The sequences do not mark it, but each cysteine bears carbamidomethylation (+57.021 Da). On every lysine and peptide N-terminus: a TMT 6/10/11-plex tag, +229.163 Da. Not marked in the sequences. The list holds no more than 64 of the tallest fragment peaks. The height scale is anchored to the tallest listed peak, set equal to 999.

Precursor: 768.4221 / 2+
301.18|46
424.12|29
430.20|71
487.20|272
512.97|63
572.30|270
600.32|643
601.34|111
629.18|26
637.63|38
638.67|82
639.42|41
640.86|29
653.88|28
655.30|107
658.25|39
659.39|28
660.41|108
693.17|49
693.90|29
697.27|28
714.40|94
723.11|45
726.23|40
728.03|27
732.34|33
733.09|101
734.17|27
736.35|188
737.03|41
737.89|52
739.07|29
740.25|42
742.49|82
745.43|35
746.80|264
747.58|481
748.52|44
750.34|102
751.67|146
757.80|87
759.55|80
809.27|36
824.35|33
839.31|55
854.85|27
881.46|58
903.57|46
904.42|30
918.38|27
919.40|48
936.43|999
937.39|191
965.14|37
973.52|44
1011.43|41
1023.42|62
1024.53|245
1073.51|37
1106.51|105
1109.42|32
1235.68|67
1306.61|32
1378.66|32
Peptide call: AEGIPPSPPGAGTR [secure, 99%]
Modified residues: only the fixed ones
Formula: C64[13C]4H111N18[15N]O21
Precursor mass error: -0.6 ppm
Bond coverage: 7 of 13
Organism: Mus musculus
Ions assigned:
b1	301.18
b2	430.20
b3	487.20
a4	572.30
b4	600.32
b4 isotope	601.34
y7	655.30
b5	697.27
y8	742.49
prec-H2O++	759.55
y9	839.31
b7	881.46
y10-H2O	918.38
y10-NH3	919.40
y10	936.43
y10 isotope	937.39
y12	1106.51
y13	1235.68

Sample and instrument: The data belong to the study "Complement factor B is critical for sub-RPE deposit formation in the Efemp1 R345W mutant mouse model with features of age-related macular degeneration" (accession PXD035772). Organism(s): Mus musculus. The study tests whether alternative complement pathway factor B (Cfb) is needed for sub-RPE deposit formation in Efemp1 R345W knock-in mice, a model with features of age-related macular degeneration. Eye proteomes from aged mice of different genotypes were compared by TMT11 multiplexed quantitative proteomics. All runs are fractions of one pooled labelled sample. Cleavage enzyme: trypsin. The instrument in this experiment was Orbitrap Fusion Lumos; ions were fragmented by CID. Fragment tolerance: 0.5 m/z.